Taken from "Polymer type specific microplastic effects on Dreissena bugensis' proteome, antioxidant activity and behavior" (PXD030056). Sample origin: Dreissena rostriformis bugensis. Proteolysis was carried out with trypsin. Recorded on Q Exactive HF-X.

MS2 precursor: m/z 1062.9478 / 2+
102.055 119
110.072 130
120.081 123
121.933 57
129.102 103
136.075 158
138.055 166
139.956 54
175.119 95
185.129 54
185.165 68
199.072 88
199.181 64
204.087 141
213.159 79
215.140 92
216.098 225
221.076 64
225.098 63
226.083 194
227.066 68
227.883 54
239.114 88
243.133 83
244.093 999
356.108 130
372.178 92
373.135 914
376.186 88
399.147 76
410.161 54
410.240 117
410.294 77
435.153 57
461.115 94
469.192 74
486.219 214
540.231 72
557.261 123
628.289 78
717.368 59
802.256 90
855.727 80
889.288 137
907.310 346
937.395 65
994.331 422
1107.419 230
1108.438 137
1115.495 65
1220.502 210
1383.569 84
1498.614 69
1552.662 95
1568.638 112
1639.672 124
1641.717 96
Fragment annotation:
221.08	y2 +DS
907.31	y8
994.33	y9 +S
1107.42	y10 +L
1220.50	y11 +L
1383.57	y12 +Y
1568.64	y14 +AN
1639.67	y15 +A
244.09	b2 +NE
373.14	b3 +E
486.22	b4 +L
557.26	b5 +A
628.29	b6 +A
889.29	y8-H2O
226.08	b2-H2O
227.07	b2-NH3
356.11	b3-NH3
469.19	b4-NH3
540.23	b5-NH3
216.10	a2
185.13	int(LA)
215.14	int(EL-CO)
225.10	int(SH)
243.13	int(EL)
372.18	int(EEL)
435.15	int(GFDD)
461.12	int(DDDD)
102.06	imm. E
110.07	imm. H
120.08	imm. F
136.08	imm. Y
Assignment: NEELAANYLLSHGFDDDDS (confidence 0.99)
Modifications: none | Molecular formula: C90H129N23O37 | Precursor mass error: -5.1 ppm | Matched intensity: 73% | Source protein: UV excision repair protein RAD23 (DPMN_084729, A0A9D4BJI7) | Protein positions: 386-404 | Order not fixed by the main ion series: N1-E2, H12-D17, D18-S19